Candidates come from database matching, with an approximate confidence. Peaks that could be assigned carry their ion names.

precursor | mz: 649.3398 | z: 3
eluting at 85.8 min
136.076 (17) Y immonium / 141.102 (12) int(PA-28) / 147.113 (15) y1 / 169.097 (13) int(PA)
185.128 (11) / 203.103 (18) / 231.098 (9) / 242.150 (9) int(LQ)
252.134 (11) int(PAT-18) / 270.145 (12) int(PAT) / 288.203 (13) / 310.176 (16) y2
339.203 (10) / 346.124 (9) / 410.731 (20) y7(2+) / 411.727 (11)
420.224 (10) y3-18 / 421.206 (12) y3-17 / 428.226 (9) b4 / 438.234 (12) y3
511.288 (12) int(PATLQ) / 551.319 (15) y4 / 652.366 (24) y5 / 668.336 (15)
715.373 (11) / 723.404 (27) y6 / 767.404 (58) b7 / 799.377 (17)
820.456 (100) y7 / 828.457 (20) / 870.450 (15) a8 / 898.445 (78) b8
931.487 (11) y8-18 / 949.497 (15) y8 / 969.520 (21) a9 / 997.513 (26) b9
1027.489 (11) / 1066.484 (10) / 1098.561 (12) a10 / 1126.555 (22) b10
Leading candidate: VN(deam)GRPLEMVEPATLQYK
Confidence in the match: 95%
Not ruled out: none
Precursor mass error: -0.2 ppm | Intensity explained: 79% | Order not shown by the fragments: V1-R4, P5-E7

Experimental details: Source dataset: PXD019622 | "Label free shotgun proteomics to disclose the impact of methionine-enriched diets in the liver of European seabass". Organism of origin: Dicentrarchus labrax. The sample: material: liver; time: 85 days of feeding. The peptides come from proteins digested with trypsin. The mass spectrometer used for acquisition was Q Exactive.